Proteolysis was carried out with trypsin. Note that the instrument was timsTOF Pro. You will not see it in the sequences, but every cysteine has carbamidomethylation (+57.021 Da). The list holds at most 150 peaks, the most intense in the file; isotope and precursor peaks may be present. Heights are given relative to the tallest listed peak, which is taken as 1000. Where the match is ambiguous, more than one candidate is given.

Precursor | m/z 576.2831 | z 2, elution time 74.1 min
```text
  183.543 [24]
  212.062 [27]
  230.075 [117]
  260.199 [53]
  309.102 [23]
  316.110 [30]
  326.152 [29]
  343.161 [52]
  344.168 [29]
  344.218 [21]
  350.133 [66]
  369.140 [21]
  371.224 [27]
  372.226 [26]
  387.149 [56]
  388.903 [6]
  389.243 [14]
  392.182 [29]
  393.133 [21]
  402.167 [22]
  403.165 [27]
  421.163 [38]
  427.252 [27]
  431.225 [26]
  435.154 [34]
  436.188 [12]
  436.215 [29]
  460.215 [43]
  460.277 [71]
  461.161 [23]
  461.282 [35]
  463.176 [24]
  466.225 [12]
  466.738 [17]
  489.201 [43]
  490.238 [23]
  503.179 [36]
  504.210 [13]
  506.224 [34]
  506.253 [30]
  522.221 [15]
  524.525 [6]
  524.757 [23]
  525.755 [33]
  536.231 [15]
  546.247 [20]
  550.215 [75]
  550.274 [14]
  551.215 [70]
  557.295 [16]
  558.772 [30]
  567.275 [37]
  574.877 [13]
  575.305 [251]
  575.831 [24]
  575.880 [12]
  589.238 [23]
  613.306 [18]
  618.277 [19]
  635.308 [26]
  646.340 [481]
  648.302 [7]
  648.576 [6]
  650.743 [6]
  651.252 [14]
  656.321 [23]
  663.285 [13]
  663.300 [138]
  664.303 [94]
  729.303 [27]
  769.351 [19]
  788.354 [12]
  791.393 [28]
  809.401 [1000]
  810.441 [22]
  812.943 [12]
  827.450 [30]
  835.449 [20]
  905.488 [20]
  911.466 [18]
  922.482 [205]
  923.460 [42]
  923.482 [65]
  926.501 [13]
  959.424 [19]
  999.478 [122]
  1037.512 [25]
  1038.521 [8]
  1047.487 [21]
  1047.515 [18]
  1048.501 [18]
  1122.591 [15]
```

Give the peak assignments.
  260.20 y2+ +IK
  389.24 y3+ +E
  460.28 y4+ +A
  646.34 y6+ +AD
  809.40 y7+ +Y
  922.48 y8+ +I
  1037.51 y9+ +D
  230.08 b2+ +ND
  343.16 b3+ +I
  506.22 b4+ +Y
  371.22 y3-H2O+
  557.30 y5-H2O+
  791.39 y7-H2O+
  212.06 b2-H2O+
  489.20 b4-NH3+
  567.28 precursor-H2O++
  350.13 internal YAD
  387.15 internal ADAE
  392.18 internal DIY
  461.28 y4+ M+1
  923.48 y8+ M+1
  1038.52 y9+ M+1

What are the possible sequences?
NDIYADAEIK
Confidence in the match: firm, 99%

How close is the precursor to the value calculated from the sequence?
We calculate m/z 576.2826, so the error is +0.9 ppm.